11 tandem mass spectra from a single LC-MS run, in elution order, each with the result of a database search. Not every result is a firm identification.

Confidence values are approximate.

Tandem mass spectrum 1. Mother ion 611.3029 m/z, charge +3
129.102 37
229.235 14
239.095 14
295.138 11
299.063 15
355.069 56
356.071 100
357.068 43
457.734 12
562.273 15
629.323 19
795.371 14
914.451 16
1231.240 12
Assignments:
* 629.323 = y6
* 914.451 = y9 +PTS
* 457.734 = y9++
* 129.102 = b2++ +KK
Assignment: KKPTAPNT(+79.97)PTSPQAGEK
Posterior probability: 45%
Runners-up: KKPT(+79.97)APNTPTSPQAGEK (confidence 15%)

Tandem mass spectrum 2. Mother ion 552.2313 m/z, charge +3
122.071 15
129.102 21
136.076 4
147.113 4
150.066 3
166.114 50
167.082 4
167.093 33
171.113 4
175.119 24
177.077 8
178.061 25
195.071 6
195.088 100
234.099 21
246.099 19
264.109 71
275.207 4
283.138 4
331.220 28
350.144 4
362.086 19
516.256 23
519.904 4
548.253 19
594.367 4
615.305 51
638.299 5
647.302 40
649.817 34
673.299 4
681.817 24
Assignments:
* 175.119 = y1 +R
* 331.220 = y2 +R
* 166.114 = y2++
* 548.253 = y9++
* 647.302 = y11++ +PT
* 195.088 = b2 +GH
* 362.086 = b3 +S(+79.97)
* 516.256 = y9-CH4SO++
* 615.305 = y11-CH4SO++
* 638.299 = y11-H2O++
* 681.817 = y12-H3PO4++
* 177.077 = b2-H2O
* 264.109 = b3-H3PO4
* 167.093 = a2
* 283.138 = int. PGQ
* 136.076 = immonium Y
Assignment: GHS(+79.97)PTPGQYM(+15.99)GDRR
Posterior probability: 90%

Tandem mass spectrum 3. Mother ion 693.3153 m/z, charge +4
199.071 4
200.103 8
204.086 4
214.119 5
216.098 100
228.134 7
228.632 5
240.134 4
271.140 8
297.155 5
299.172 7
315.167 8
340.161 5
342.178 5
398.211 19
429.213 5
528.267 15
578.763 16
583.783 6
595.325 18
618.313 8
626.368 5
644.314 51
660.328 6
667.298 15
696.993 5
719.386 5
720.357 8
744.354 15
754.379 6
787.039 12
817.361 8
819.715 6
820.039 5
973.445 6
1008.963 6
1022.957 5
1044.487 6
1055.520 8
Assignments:
* 720.357 = y7
* 429.213 = y8++ +H
* 1055.520 = y10 +PT
* 528.267 = y10++
* 667.298 = y12++ +PT(+79.97)
* 216.098 = b2 +SQ
* 315.167 = b3 +V
* 618.313 = y12-H3PO4++
* 973.445 = y18-H3PO4++
* 1008.963 = y19-H3PO4++
* 1044.487 = y20-H3PO4++
* 199.071 = b2-NH3
* 297.155 = b3-H2O
* 200.103 = int. QA
* 214.119 = int. AAA
* 228.134 = int. QV
* 271.140 = int. GAAA
* 299.172 = int. VGAA
Assignment: SQVGAAAAASSQART(+79.97)PT(+79.97)PTHSESGGRK
Posterior probability: 55%
Runners-up: SQVGAAAAAS(+79.97)SQARTPT(+79.97)PTHSESGGRK (confidence 15%); SQVGAAAAASS(+79.97)QARTPT(+79.97)PTHSESGGRK (confidence 15%)

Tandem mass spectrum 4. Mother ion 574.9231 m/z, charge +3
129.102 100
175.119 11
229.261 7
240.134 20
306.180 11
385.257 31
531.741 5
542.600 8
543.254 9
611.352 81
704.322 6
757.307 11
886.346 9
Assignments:
* 175.119 = y1 +R
* 385.257 = y3 +PL
* 611.352 = y5 +PE
* 306.180 = y5++
* 757.307 = b7-H3PO4
* 886.346 = b8-H3PO4
Assignment: KAES(+79.97)EDDEKPEPLR
Posterior probability: 90%

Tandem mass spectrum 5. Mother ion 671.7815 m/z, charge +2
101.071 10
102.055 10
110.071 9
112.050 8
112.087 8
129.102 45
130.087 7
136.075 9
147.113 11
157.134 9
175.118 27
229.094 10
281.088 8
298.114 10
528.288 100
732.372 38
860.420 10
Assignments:
* 175.118 = y1 +R
* 528.288 = y4 +PQQ
* 732.372 = y6 +GF
* 860.420 = y7 +Q
* 229.094 = b2 +NN
* 298.114 = b3-H3PO4
* 101.071 = immonium Q
* 112.087 = immonium R-NH3
Assignment: NNS(+79.97)SQGFPQQR
Posterior probability: 80%
Runners-up: NNSS(+79.97)QGFPQQR (confidence 20%)

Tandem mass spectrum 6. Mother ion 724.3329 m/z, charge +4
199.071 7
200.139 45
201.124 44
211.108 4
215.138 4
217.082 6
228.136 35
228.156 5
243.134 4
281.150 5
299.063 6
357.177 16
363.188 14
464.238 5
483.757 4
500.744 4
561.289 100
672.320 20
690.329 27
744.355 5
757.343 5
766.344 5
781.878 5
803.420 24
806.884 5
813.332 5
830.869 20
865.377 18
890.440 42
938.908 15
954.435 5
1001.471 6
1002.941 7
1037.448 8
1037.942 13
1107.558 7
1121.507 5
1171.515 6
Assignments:
* 363.188 = y3 +SEK
* 464.238 = y4 +T
* 561.289 = y5 +P
* 281.150 = y5++
* 690.329 = y6 +E
* 803.420 = y7 +L
* 890.440 = y8 +S
* 201.124 = b2 +SI
* 766.344 = b13++
* 830.869 = b14++ +E
* 938.908 = b16++ +SE
* 1002.941 = b17++ +Q
* 672.320 = y6-H2O
* 1001.471 = y9-NH3
* 500.744 = y9-H2O++
* 1107.558 = b10-H3PO4
* 757.343 = b13-H2O++
* 781.878 = b14-H3PO4++
* 865.377 = b15-H2O++
* 1037.448 = b18-H2O++
* 1037.942 = b18-NH3++
* 199.071 = int. ES-H2O
* 215.138 = int. LE-CO
* 217.082 = int. ES
* 243.134 = int. LE
Assignment: SIVSTEHRQS(+79.97)PTQESEQSLEPTSEK
Posterior probability: 55%
Runners-up: SIVS(+79.97)TEHRQSPTQESEQSLEPTSEK (confidence 20%); SIVST(+79.97)EHRQSPTQESEQSLEPTSEK (confidence 10%)

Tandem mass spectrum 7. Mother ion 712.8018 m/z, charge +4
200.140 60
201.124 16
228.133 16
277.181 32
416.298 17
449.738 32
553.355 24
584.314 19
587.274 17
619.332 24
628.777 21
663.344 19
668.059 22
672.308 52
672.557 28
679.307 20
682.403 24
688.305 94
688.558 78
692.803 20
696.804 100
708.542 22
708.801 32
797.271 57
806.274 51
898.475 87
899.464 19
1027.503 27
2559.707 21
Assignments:
* 416.298 = y3 +LKR
* 553.355 = y4 +H
* 277.181 = y4++
* 682.403 = y5 +E
* 898.475 = y7 +SE
* 449.738 = y7++
* 1027.503 = y8 +E
* 619.332 = y10++ +PL
* 806.274 = b13++
* 200.140 = y3-NH3++
* 797.271 = b13-H2O++
* 688.305 = p-H3PO4++++
* 696.804 = p-CH4SO++++
* 708.542 = p-NH3++++
* 688.558 = p-H3PO4++++ iso1
Assignment: (+42.01)-M(+15.99)NTHNARDSDDES(+79.97)PLESEEHLKR
Posterior probability: 45%
Runners-up: (+42.01)-M(+15.99)NTHNARDS(+79.97)DDESPLESEEHLKR (confidence 20%); (+42.01)-M(+15.99)NT(+79.97)HNARDSDDESPLESEEHLKR (confidence 20%)

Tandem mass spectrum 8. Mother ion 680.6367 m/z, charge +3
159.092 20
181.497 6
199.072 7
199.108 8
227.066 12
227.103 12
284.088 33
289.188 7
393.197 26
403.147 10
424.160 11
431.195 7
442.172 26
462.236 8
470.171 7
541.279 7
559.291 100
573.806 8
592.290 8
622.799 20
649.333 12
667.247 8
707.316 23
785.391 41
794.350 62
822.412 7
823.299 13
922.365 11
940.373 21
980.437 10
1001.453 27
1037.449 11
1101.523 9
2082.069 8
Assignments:
* 462.236 = y4
* 559.291 = y5 +P
* 785.391 = y7 +PE
* 393.197 = y7++
* 1001.453 = y9 +TD
* 667.247 = b6
* 940.373 = b9 +SSV
* 541.279 = y5-H2O
* 227.103 = b2-NH3
* 823.299 = b8-H2O
* 922.365 = b9-H2O
Assignment: KDS(+79.97)GAQSSVVTDPEPPMSK
Posterior probability: 80%
Runners-up: KDSGAQS(+79.97)SVVTDPEPPMSK (confidence 5%)

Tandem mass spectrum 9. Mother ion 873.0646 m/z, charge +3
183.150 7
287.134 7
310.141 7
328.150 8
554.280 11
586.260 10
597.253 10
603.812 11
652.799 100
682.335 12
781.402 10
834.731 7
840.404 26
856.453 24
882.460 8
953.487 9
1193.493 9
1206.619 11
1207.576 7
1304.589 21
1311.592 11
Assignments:
* 554.280 = y4
* 682.335 = y5 +Q
* 781.402 = y6 +V
* 882.460 = y7 +T
* 953.487 = y8 +A
* 1311.592 = y11 +NDE
* 1193.493 = b11
* 597.253 = b11++
* 586.260 = b6-H3PO4
* 840.404 = p-H3PO4+++
Assignment: DRSSS(+79.97)APNINAINDEATVQHNQR
Posterior probability: 30%
Runners-up: DRSS(+79.97)SAPNINAINDEATVQHNQR (confidence 30%); DRS(+79.97)SSAPNINAINDEATVQHNQR (confidence 30%)

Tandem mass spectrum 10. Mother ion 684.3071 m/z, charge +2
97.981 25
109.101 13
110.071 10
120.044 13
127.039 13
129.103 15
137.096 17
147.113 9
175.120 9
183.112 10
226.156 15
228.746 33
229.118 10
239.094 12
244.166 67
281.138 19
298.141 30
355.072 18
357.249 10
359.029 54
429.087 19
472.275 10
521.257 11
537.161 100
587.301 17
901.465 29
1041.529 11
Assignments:
* 147.113 = y1 +K
* 244.166 = y2 +P
* 357.249 = y3 +L
* 472.275 = y4 +D
* 587.301 = y5 +D
* 901.465 = y8 +SNI
* 229.118 = b2 +LD
* 129.103 = y1-H2O
* 226.156 = y2-H2O
* 1041.529 = y10-H3PO4
* 521.257 = y10-H3PO4++
* 298.141 = b3-H3PO4
Assignment: LDS(+79.97)ASNIDDLPK
Posterior probability: 98%

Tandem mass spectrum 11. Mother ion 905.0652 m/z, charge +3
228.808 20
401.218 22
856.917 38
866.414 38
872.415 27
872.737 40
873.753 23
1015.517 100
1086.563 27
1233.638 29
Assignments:
* 401.218 = y3 +PER
* 1015.517 = y9
* 1086.563 = y10 +A
* 1233.638 = y11 +F
* 872.415 = p-H3PO4+++
Assignment: RGS(+79.97)NEC(+57.02)TANATHTFAPVAFAEPER
Posterior probability: 25%
Runners-up: RGSNEC(+57.02)TANAT(+79.97)HTFAPVAFAEPER (confidence 15%); RGSNEC(+57.02)T(+79.97)ANATHTFAPVAFAEPER (confidence 15%); RGSNEC(+57.02)TANATHT(+79.97)FAPVAFAEPER (confidence 5%)

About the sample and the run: Material from Caenorhabditis elegans was analysed. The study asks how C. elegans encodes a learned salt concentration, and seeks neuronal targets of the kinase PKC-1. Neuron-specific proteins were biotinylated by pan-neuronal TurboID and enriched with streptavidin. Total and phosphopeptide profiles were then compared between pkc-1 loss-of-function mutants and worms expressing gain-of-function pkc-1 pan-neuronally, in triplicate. The sample: material: whole animals, neuronal proteins labelled by TurboID; genotype: pan-neuronal pkc-1(A160E) gain of function; pan-neuronal TurboID; time: young adult; extract: streptavidin-enriched proteins, phosphopeptides. The digesting enzyme was trypsin. Note that the data were acquired on Q Exactive HF with HCD fragmentation.